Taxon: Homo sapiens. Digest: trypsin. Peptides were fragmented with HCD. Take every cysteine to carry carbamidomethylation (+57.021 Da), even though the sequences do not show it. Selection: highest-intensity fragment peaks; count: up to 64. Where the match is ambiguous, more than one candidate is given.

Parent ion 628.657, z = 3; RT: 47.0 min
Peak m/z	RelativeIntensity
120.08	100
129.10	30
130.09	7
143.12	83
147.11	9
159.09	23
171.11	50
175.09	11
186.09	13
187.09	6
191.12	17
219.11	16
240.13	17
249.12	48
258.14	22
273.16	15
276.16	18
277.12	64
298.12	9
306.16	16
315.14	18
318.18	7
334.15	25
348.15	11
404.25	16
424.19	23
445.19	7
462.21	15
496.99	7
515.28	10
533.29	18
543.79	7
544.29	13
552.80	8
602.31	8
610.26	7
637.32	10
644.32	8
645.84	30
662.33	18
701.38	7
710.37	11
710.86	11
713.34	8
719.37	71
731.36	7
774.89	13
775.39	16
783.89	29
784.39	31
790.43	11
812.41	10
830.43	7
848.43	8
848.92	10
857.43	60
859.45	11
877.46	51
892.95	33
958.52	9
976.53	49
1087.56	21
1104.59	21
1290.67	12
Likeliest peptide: VAFEFWQVSKEEKEK
Posterior probability: 99%
Calculated monoisotopic mass: 1882.9465 Da
Matched intensity: 90%
Cleavages seen: 14 of 14
Species: Homo sapiens
Stretches of unproven order: none
Assigned peaks:
* 120.08 = imm F
* 129.10 = y1-H2O
* 130.09 = y1-NH3
* 143.12 = a2
* 147.11 = y1
* 159.09 = imm W
* 171.11 = b2
* 191.12 = int AF-CO
* 219.11 = int AF
* 249.12 = int FE-CO
* 258.14 = y2-H2O
* 276.16 = y2
* 277.12 = int FE
* 306.16 = int FW-CO
* 315.14 = int WQ
* 318.18 = b3
* 334.15 = int FW
* 348.15 = int AFE
* 404.25 = y3
* 424.19 = int FEF
* 462.21 = int FWQ
* 515.28 = y4-H2O
* 533.29 = y4
* 543.79 = y9-H2O^2+
* 544.29 = y9-NH3^2+
* 552.80 = y9^2+
* 610.26 = int FEFW
* 637.32 = y10-NH3^2+
* 644.32 = y5-H2O
* 645.84 = y10^2+
* 662.33 = y5
* 710.37 = y11-H2O^2+
* 710.86 = y11-NH3^2+
* 719.37 = y11^2+
* 774.89 = y12-H2O^2+
* 775.39 = y12-NH3^2+
* 783.89 = y12^2+
* 784.39 = y12^2+ isotope
* 790.43 = y6
* 848.43 = y13-H2O^2+
* 848.92 = y13-NH3^2+
* 857.43 = y13^2+
* 859.45 = y7-H2O
* 877.46 = y7
* 892.95 = y14^2+
* 958.52 = y8-H2O
* 976.53 = y8
* 1087.56 = y9-NH3
* 1104.59 = y9
* 1290.67 = y10